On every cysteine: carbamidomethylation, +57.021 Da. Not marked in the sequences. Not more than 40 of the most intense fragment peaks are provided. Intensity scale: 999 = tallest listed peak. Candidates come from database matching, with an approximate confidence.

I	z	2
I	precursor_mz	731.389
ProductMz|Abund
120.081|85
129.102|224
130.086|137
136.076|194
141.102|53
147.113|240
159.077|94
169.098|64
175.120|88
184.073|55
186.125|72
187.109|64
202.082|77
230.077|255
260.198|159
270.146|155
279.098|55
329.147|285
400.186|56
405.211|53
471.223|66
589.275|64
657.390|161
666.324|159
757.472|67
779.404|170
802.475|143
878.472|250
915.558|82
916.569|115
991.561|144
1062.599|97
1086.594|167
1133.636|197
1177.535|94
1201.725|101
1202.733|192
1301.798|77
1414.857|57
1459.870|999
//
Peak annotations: {"y1": 147.11, "y4": 405.21, "y6": 666.32, "y7": 779.40, "y8": 878.47, "y9": 991.56, "y10": 1062.60, "y11": 1133.64, "b2": 230.08, "b3": 329.15, "b4": 400.19, "b5": 471.22, "y1-H2O": 129.10, "y1-NH3": 130.09, "a2": 202.08, "immonium F": 120.08}
Plausible peptides:
#1 NDVAAIVLFNSGNK: 99%
Formula: C64H104N18O21
Calculated monoisotopic mass: 1460.7623 Da
Explained intensity: 43%
Bond coverage: 9 of 13
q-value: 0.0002
Measured neutral mass: 1460.763 Da
Order not shown by the fragments: N1-D2, F9-N10, S11-N13

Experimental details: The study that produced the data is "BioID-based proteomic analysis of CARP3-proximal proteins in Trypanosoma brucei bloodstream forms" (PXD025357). The sample analysed here came from Trypanosoma brucei. Experimental condition: material: cells; time: bloodstream form. The sample was digested using trypsin. Run on Q Exactive. Fragment peaks have been charge-reduced to 1+ wherever their charge could be determined.